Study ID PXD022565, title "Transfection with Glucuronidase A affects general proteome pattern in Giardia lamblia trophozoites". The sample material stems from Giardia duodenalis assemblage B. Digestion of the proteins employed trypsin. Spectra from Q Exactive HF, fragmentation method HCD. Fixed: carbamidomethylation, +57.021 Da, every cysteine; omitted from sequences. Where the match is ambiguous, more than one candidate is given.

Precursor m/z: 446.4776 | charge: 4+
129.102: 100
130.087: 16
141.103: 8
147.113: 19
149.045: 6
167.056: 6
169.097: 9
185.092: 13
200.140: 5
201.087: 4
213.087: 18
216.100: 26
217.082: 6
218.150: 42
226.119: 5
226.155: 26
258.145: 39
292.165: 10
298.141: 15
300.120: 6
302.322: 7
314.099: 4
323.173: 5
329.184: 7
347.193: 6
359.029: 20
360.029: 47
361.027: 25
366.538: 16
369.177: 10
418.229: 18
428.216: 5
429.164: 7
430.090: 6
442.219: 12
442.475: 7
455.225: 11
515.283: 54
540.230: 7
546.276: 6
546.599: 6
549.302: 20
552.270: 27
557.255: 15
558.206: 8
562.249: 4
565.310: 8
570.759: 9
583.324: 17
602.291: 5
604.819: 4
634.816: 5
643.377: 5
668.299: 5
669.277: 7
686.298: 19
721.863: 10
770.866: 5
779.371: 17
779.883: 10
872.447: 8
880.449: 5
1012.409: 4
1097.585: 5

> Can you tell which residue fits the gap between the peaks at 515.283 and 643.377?
The match is lysine (K): gap 128.094, residue mass 128.095.

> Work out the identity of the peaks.
147.113 (y1+ +K), 218.150 (y2+ +A), 347.193 (y3+ +E), 418.229 (y4+ +A), 515.283 (y5+ +P), 258.145 (y5++), 643.377 (y6+ +K), 872.447 (y8+ +ND), 1097.585 (y10+ +PK), 549.302 (y10++), 366.538 (y10+++), 721.863 (y13++ +SEE), 779.371 (y14++ +D), 552.270 (y15+++ +P), 226.155 (b2+ +KP), 428.216 (b4+ +DS), 557.255 (b5+ +E), 686.298 (b6+ +E), 570.759 (b10++), 634.816 (b11++ +K), 129.102 (y1-H2O+), 130.087 (y1-NH3+), 200.140 (y2-H2O+), 329.184 (y3-H2O+), 604.819 (y11-H2O++), 770.866 (y14-NH3++), 323.173 (b3-H2O+), 540.230 (b5-NH3+), 669.277 (b6-NH3+), 562.249 (b10-NH3++), 442.219 (precursor-NH3++++), 141.103 (int(PA-CO)), 169.097 (int(PA)), 185.092 (int(PD-CO)), 201.087 (int(AE)), 213.087 (int(PD)), 217.082 (int(SE)), 298.141 (int(PAE)), 300.120 (int(PDS)), 369.177 (int(PAEA)), 429.164 (int(PDSE)), 455.225 (int(PKND)), 558.206 (int(PDSEE)), 583.324 (int(PKNDK))

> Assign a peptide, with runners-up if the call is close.
KPDSEEPKNDKPAEAK, 99%

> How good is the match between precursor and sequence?
Error +1.0 ppm vs. calculated m/z 446.4772.

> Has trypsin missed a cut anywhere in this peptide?
1, located after K8.

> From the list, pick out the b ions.
b2, b4, b5, b6, b10 and b11.